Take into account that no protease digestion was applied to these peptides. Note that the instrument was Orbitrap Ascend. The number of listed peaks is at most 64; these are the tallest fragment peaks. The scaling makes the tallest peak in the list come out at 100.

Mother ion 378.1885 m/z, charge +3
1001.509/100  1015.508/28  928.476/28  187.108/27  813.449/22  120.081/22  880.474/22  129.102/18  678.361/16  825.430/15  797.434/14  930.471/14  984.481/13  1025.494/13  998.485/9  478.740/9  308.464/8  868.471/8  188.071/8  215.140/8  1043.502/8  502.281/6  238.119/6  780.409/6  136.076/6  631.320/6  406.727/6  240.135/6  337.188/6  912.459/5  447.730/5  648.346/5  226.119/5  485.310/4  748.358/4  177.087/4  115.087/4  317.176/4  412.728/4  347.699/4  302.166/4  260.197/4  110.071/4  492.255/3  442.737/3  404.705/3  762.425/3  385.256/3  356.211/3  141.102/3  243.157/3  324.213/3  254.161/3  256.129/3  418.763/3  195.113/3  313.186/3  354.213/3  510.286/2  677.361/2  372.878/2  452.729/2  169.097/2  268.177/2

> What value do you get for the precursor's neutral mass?
The expression (m/z − 1.00728) × 3 evaluates to 1131.544 Da.

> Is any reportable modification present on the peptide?
None to report.

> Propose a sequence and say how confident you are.
MPRHRFMSA
Probability correct: 99%

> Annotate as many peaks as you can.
[(1001.509, "y8+"), (1015.508, "a8+"), (120.081, "imm F"), (678.361, "b5+"), (825.430, "b6+"), (797.434, "a6+"), (984.481, "y8-NH3+"), (1025.494, "b8-H2O+"), (478.740, "b7++"), (1043.502, "b8+"), (748.358, "y6+"), (177.087, "y2+"), (110.071, "imm H"), (492.255, "y8-H2O++"), (404.705, "b6-NH3++"), (452.729, "y7++")]